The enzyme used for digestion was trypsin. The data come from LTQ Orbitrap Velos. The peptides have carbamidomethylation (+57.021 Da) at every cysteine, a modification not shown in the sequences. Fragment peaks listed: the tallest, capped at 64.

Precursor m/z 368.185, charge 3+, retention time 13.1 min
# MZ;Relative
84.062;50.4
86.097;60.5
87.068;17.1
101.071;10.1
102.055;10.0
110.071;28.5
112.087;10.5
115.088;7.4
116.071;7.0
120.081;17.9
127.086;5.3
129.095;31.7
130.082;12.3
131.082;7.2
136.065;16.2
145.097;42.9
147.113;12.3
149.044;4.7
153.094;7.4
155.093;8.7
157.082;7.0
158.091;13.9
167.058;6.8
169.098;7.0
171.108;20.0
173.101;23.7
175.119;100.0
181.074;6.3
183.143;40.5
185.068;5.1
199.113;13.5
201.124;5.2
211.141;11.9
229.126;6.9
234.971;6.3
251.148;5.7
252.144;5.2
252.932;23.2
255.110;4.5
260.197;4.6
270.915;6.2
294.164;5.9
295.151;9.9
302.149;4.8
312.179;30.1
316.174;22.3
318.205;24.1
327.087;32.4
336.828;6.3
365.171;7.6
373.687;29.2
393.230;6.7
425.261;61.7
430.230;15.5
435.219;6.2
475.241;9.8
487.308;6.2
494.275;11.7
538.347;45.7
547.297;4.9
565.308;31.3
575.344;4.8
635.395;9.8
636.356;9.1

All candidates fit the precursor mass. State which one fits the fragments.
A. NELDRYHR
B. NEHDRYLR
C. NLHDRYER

It is A, NELDRYHR.

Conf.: 99%
Peak assignments: 175.12 = y(1), 86.10 = Imm-L/I, 312.18 = y(2), 373.69 = y(5)++, 110.07 = Imm-H, 316.17 = y(4)++, 430.23 = y(6)++, 158.09 = y(1)-NH3, 112.09 = Imm-R-NH3, 102.06 = Imm-E, 295.15 = y(2)-NH3, 475.24 = y(3), 365.17 = y(5)-NH3++